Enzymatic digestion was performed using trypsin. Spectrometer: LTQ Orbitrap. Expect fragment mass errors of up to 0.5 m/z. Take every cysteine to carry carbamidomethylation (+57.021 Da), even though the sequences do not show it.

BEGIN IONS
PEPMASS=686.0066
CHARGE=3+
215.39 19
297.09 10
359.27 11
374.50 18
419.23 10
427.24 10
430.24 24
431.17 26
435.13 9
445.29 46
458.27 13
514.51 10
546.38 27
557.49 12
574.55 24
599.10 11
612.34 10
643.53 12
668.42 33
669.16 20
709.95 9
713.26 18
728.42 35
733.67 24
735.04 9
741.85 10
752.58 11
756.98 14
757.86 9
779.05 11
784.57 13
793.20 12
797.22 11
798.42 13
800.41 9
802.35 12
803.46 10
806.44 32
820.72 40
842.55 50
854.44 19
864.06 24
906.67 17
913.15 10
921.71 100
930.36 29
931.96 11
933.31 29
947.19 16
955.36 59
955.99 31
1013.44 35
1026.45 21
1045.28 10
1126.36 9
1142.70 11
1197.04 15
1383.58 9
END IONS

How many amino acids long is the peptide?
19 residues in total.

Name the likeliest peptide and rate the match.
1. DVDSPDVDAVLQDLEAQVK, near certain

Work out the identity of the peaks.
215.39 = b2+, 374.50 = y3+, 445.29 = y4+, 574.55 = y5+, 728.42 = b7+, 741.85 = b14++, 784.57 = y7-H2O+, 802.35 = y7+, 806.44 = b15++, 820.72 = y15++, 864.06 = y16++, 921.71 = y17++, 930.36 = y8+, 955.36 = b18++, 1013.44 = b10+, 1142.70 = y10+

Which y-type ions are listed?
y3, y4, y5, y7, y8, y10, y15, y16 and y17.